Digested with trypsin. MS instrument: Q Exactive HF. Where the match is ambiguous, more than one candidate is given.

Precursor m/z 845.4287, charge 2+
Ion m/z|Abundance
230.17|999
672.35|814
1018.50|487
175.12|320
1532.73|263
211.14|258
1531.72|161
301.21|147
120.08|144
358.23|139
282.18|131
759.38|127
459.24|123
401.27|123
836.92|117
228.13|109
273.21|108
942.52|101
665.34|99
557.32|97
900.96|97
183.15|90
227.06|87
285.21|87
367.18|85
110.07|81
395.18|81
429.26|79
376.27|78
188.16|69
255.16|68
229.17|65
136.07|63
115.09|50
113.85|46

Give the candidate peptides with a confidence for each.
[+229.1629]-AGAQDSPLAVQVC[+45.9877]R, 0.99

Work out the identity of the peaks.
175.12 y1
183.15 internal PL-CO
211.14 internal PL
228.13 internal VQ
230.17 tag ion
273.21 a1
282.18 internal PLA
301.21 b1
358.23 b2
401.27 a3
429.26 b3
557.32 b4
672.35 b5
759.38 b6
836.92 precursor-NH3++
1018.50 y9

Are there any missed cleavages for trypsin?
None.